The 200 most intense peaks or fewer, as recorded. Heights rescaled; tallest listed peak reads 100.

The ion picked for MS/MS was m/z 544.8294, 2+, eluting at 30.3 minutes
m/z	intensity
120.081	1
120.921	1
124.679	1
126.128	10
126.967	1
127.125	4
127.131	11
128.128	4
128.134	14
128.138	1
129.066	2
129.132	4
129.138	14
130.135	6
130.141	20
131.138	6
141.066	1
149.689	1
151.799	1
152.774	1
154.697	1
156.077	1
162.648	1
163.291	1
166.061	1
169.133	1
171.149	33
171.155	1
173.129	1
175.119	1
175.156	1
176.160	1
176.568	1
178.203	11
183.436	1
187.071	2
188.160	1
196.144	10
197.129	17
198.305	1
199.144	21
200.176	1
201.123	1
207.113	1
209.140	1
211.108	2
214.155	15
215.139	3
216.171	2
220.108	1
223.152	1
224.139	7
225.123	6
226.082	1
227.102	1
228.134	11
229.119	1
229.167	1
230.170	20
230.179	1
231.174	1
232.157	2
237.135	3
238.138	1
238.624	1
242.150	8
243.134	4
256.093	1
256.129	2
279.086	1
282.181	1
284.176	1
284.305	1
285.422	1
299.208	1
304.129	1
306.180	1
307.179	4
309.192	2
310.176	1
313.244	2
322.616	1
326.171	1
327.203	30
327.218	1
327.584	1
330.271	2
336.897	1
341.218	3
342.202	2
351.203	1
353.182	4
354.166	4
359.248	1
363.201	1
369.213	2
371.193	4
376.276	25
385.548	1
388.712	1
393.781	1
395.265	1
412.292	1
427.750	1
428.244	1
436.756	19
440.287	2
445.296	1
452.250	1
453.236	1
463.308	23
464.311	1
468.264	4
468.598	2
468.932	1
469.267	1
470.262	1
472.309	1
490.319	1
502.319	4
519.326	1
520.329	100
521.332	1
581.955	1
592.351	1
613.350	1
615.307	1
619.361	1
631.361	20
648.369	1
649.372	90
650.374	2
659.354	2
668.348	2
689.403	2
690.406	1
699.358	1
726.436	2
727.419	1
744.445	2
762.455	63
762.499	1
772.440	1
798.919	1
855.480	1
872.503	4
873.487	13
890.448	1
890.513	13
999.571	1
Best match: VVQLEGSK[TMT6plex]
ID confidence: 0.99
Alternatives: none close
Modified residues: a TMT 6/10/11-plex tag on K8
Elemental formula: C45[13C]4H86N11[15N]O15
Calculated mass: 1087.6440 Da
Error: +0.2 ppm
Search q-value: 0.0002
Source protein: 6-phosphogluconate dehydrogenase, decarboxylating (Pgd, Q9DCD0)
Protein positions: 309-316
Species: Mus musculus
Measured neutral mass: 1087.644 Da
Order not shown by the fragments: none
Ion assignments: reporter 126.128, reporter 127.125, reporter 127.131, reporter 128.128, reporter 128.134, reporter 128.138, reporter 129.132, reporter 129.138, reporter 130.135, reporter 130.141, reporter 131.138, a2 171.149, internal EG 187.071, b2 199.144, internal QL-CO 214.155, internal LE-CO 215.139, internal LE-H2O 225.123, internal VQ 228.134, cleaved tag 230.170, cleaved tag+i 231.174, internal QL 242.150, internal LE 243.134, a3 299.208, b3-H2O 309.192, b3-NH3 310.176, b3 327.203, internal VQL 341.218, internal QLE-H2O 353.182, y1-NH3 359.248, internal QLE 371.193, y1 376.276, a4 412.292, y6-H2O²⁺ 436.756, b4 440.287, y2-H2O 445.296, y2 463.308, y2+i 464.311, internal VQLE 470.262, y3-H2O 502.319, y3 520.329, y3+i 521.332, y4-H2O 631.361, y4 649.372, y4+i 650.374, y5-H2O 744.445, y5 762.455, y6-H2O 872.503, y6-NH3 873.487, y6 890.513

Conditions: The sample was taken from Mus musculus. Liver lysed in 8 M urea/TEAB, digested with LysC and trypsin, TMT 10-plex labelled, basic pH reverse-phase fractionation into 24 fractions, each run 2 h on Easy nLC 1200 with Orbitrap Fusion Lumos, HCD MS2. The sample: run type: fraction series; material: liver; genotype: Hlcs floxed; time: 24 h fasted; tmt mix: eGFP-injected control and iCre-injected Hlcs liver knockout; fraction: 18. The digesting enzyme was trypsin. The fragmentation method was HCD, and the measurements were made on Orbitrap Fusion Lumos.